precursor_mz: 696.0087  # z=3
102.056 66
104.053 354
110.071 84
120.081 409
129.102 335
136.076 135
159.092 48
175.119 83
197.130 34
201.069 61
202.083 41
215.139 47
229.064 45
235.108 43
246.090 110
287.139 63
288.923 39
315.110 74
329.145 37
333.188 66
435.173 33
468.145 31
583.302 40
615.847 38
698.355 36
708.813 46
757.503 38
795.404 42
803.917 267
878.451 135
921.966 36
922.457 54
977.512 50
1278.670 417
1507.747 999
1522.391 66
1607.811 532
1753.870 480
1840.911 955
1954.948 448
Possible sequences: {"MNSFVNDIFERIASEASR": "95%"}
Modified residues: none
Intensity explained: 72%
Bond coverage: 9 of 17
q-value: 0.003
Precursor neutral mass: 2085.004 Da
Order not shown by the fragments: N6-D7, F9-E15, A16-S17
Peak identities:
102.056 66 imm(E)
104.053 354 imm(M)
110.071 84 unknown
120.081 409 imm(F)
129.102 335 unknown
136.076 135 unknown
159.092 48 unknown
175.119 83 y1
197.130 34 unknown
201.069 61 unknown
202.083 41 int NS
215.139 47 unknown
229.064 45 b2-17
235.108 43 int SF
246.090 110 b2
287.139 63 unknown
288.923 39 unknown
315.110 74 b3-18
329.145 37 int VND
333.188 66 y3
435.173 33 unknown
468.145 31 unknown
583.302 40 y10(2+)
615.847 38 unknown
698.355 36 unknown
708.813 46 unknown
757.503 38 unknown
795.404 42 y14-17(2+)
803.917 267 y14(2+)
878.451 135 unknown
921.966 36 unknown
922.457 54 unknown
977.512 50 unknown
1278.670 417 y11
1507.747 999 y13
1522.391 66 unknown
1607.811 532 unknown
1753.870 480 y15
1840.911 955 y16
1954.948 448 y17

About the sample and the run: The specimen is from Mus musculus. The study asks whether raised plasma GLP-1 and PYY after bariatric surgery come from changes in gut hormone production. Peptides were profiled in stomach, intestinal regions and pancreas of mice after vertical sleeve gastrectomy or sham surgery. The sample: extract: 80% acetonitrile supernatant, HLB solid phase extraction, reduced and alkylated peptides. Digestion enzyme: none used. For these measurements the instrument was Q Exactive.